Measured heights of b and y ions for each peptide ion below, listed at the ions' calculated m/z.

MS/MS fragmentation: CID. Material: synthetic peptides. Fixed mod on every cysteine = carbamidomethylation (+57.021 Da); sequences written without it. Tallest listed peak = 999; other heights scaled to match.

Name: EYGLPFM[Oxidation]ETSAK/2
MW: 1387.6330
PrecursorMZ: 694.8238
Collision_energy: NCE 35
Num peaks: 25
218.150 2 y2
293.113 13 b2
305.182 10 y3
341.657 1 y6(2+)
350.135 48 b3
406.230 9 y4
415.192 2 y7(2+)
463.718 257 y8(2+)
520.260 19 y9(2+)
535.272 16 y5
548.771 36 y10(2+)
560.271 4 b5
630.302 13 y11(2+)
682.308 24 y6
707.340 1 b6
829.376 20 y7
854.375 4 b7
926.429 999 y8
983.418 4 b8
1039.513 11 y9
1084.466 4 b9
1096.534 60 y10
1171.498 1 b10
1242.535 5 b11
1259.598 1 y11

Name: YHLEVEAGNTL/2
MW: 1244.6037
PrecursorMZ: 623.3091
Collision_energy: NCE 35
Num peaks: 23
233.150 59 y2
301.130 33 b2
347.193 11 y3
386.187 76 b6(2+)
404.214 23 y4
414.214 25 b3
421.706 3 b7(2+)
450.217 4 b8(2+)
475.251 118 y5
507.238 34 b9(2+)
543.256 95 b4
557.762 999 b10(2+)
604.294 135 y6
642.325 170 b5
703.362 45 y7
771.367 201 b6
832.405 13 y8
842.404 173 b7
899.426 44 b8
945.489 9 y9
1013.469 154 b9
1082.548 1 y10
1114.516 33 b10

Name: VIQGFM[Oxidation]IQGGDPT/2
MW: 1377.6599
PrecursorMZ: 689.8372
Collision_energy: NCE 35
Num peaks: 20
213.160 17 b2
217.118 273 y2
332.145 54 y3
341.218 119 b3
389.167 20 y4
398.240 19 b4
446.188 312 y5
545.308 236 b5
574.247 492 y6
692.344 5 b6
805.428 463 b7
834.366 412 y8
933.486 581 b8
981.435 25 y9
990.508 63 b9
1038.456 333 y10
1047.529 109 b10
1162.556 999 b11
1166.515 21 y11
1259.609 3 b12

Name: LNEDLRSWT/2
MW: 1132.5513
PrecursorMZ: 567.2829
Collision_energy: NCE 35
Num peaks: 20
228.134 262 b2
275.143 13 y4(2+)
306.145 48 y2
357.177 123 b3
371.198 9 b6(2+)
389.198 1 y6(2+)
393.177 40 y3
414.714 6 b7(2+)
472.204 145 b4
507.754 999 b8(2+)
510.741 110 y8(2+)
549.278 556 y4
585.288 71 b5
662.362 258 y5
741.389 276 b6
777.389 350 y6
828.421 106 b7
906.432 595 y7
1014.500 192 b8
1020.474 87 y8

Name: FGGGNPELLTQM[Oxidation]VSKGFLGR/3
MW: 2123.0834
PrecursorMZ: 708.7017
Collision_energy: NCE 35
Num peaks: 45
205.097 6 b2
232.140 3 y2
246.650 2 y4(2+)
262.119 11 b3
275.161 1 y5(2+)
319.140 7 b4
339.208 5 y6(2+)
345.224 4 y3
382.724 5 y7(2+)
432.259 6 y8(2+)
433.183 70 b5
492.293 8 y4
505.776 12 y9(2+)
530.236 5 b6
549.314 29 y5
569.805 19 y10(2+)
620.329 90 y11(2+)
659.278 16 b7
676.871 115 y12(2+)
733.413 66 y13(2+)
764.441 9 y7
772.362 13 b8
797.935 22 y14(2+)
816.906 6 b16(2+)
846.461 999 y15(2+)
863.510 6 y8
885.446 14 b9
890.440 2 b17(2+)
903.483 82 y16(2+)
931.993 72 y17(2+)
946.982 4 b18(2+)
960.504 271 y18(2+)
975.493 3 b19(2+)
986.494 2 b10
1010.545 4 y9
1114.553 4 b11
1138.604 2 y10
1239.651 3 y11
1261.588 2 b12
1352.735 2 y12
1360.657 1 b13
1447.689 1 b14
1465.820 1 y13
1575.784 1 b15
1632.805 1 b16

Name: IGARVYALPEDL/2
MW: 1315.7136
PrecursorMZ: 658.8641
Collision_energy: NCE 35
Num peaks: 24
242.150 1 b3
247.129 11 y2
376.171 3 y3
398.251 7 b4
422.756 1 b8(2+)
471.282 12 b9(2+)
473.224 780 y4
497.319 16 b5
535.803 32 b10(2+)
538.293 1 y9(2+)
573.811 2 y10(2+)
586.308 71 y5
593.317 205 b11(2+)
602.322 3 y11(2+)
731.420 83 b7
820.409 12 y7
844.504 999 b8
919.477 6 y8
941.557 2 b9
1070.599 33 b10
1075.578 1 y9
1146.615 1 y10
1185.626 5 b11
1203.637 1 y11

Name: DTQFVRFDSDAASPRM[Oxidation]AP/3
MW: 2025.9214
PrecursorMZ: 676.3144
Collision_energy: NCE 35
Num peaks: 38
217.082 17 b2
294.152 33 y5(2+)
334.143 13 y3
337.668 103 y6(2+)
345.140 26 b3
373.187 39 y7(2+)
408.705 64 y8(2+)
466.219 84 y9(2+)
490.244 82 y4
492.209 36 b4
505.241 70 b8(2+)
509.735 54 y10(2+)
548.757 94 b9(2+)
567.248 81 y11(2+)
587.297 677 y5
591.277 76 b5
606.270 269 b10(2+)
640.782 92 y12(2+)
641.789 673 b11(2+)
720.823 387 b13(2+)
745.366 289 y7
747.378 79 b6
768.367 156 y14(2+)
769.350 73 b14(2+)
816.403 123 y8
841.901 163 y15(2+)
847.400 40 b15(2+)
894.447 38 b7
905.931 132 y16(2+)
931.430 50 y9
956.436 999 b17(2+)
956.455 999 y17(2+)
1009.474 88 b8
1096.506 34 b9
1133.489 22 y11
1211.533 25 b10
1282.570 44 b11
1353.607 27 b12

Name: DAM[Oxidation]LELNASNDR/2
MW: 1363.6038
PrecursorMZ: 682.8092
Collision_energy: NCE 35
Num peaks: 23
290.146 140 y2
334.107 319 b3
395.196 2 y7(2+)
404.189 281 y3
447.191 179 b4
459.717 3 y8(2+)
491.221 790 y4
516.259 6 y9(2+)
562.258 546 y5
576.233 679 b5
589.777 464 y10(2+)
625.296 169 y11(2+)
676.301 697 y6
689.317 98 b6
789.385 999 y7
803.360 216 b7
874.398 509 b8
918.428 652 y8
961.430 166 b9
1031.512 399 y9
1075.472 111 b10
1178.547 9 y10
1190.499 38 b11

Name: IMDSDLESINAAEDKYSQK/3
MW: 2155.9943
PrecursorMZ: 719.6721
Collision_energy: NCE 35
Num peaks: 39
245.132 36 b2
263.137 1 y4(2+)
275.171 1 y2
360.159 16 b3
362.203 3 y3
384.698 2 y6(2+)
447.191 6 b4
449.219 2 y7(2+)
484.738 4 y8(2+)
520.256 3 y9(2+)
525.267 4 y4
562.218 17 b5
577.278 9 y10(2+)
633.820 14 y11(2+)
653.362 3 y5
675.302 14 b6
677.336 36 y12(2+)
741.857 64 y13(2+)
768.389 2 y6
798.399 60 y14(2+)
804.344 6 b7
855.913 53 y15(2+)
891.376 4 b8
897.431 3 y7
898.406 2 b16(2+)
899.429 110 y16(2+)
941.922 6 b17(2+)
956.942 999 y17(2+)
1004.461 1 b9
1005.952 1 b18(2+)
1022.462 172 y18(2+)
1039.505 2 y9
1118.503 1 b10
1153.548 1 y10
1189.541 1 b11
1260.578 2 b12
1266.632 1 y11
1353.664 1 y12
1504.647 1 b14

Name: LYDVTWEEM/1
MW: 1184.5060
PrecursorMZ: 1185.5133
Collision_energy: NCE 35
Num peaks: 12
392.182 53 b3
408.144 22 y3
491.250 28 b4
592.298 114 b5
594.223 203 y4
695.271 243 y5
778.377 399 b6
794.339 105 y6
907.420 623 b7
909.366 63 y7
1036.462 999 b8
1072.429 10 y8

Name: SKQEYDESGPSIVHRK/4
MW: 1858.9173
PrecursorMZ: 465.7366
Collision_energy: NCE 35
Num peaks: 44
147.113 11 y1
147.429 11 y3(3+)
180.452 1 y4(3+)
216.134 75 b2
218.147 3 y5(3+)
220.640 3 y3(2+)
237.121 13 b4(2+)
247.157 7 y6(3+)
270.174 10 y4(2+)
279.508 81 y7(3+)
298.515 34 y8(3+)
303.214 6 y2
318.653 145 b5(2+)
326.716 10 y5(2+)
327.526 99 y9(3+)
344.193 32 b3
370.540 66 y10(3+)
376.167 293 b6(2+)
408.883 241 y11(3+)
418.759 365 y7(2+)
440.688 261 b7(2+)
447.269 546 y8(2+)
473.235 122 b4
484.204 77 b8(2+)
490.785 999 y9(2+)
506.251 10 y13(3+)
512.715 44 b9(2+)
539.341 28 y4
548.937 227 y14(3+)
555.307 473 y10(2+)
591.636 39 y15(3+)
604.757 60 b11(2+)
612.820 499 y11(2+)
636.299 116 b5
652.425 31 y5
661.299 8 b12(2+)
694.352 37 y12(2+)
739.457 1 y6
751.326 88 b6
758.873 9 y13(2+)
880.368 30 b7
893.532 1 y8
967.400 2 b8
1024.422 1 b9

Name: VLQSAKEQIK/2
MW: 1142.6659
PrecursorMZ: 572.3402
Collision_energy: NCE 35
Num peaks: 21
213.160 155 b2
260.197 73 y2
314.195 18 b6(2+)
323.200 17 y5(2+)
341.218 119 b3
388.255 116 y3
402.235 31 y7(2+)
428.250 47 b4
466.264 999 y8(2+)
499.287 176 b5
517.298 261 y4
522.806 744 y9(2+)
627.382 48 b6
645.393 290 y5
716.430 259 y6
756.425 132 b7
803.462 954 y7
884.484 188 b8
931.521 496 y8
997.568 341 b9
1044.605 7 y9

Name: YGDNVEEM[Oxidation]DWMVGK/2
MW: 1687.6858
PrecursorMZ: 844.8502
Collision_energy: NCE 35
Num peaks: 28
303.203 132 y3
336.119 35 b3
434.243 176 y4
441.696 15 y7(2+)
450.162 47 b4
506.217 11 y8(2+)
549.230 175 b5
620.273 180 y10(2+)
620.323 180 y5
677.294 40 y11(2+)
678.273 72 b6
734.808 25 y12(2+)
735.349 150 y6
763.319 34 y13(2+)
807.316 66 b7
882.385 217 y7
954.351 54 b8
1011.427 368 y8
1069.378 144 b9
1140.470 999 y9
1239.538 163 y10
1255.457 68 b10
1353.581 46 y11
1386.498 137 b11
1468.608 91 y12
1485.566 329 b12
1525.630 22 y13
1542.588 52 b13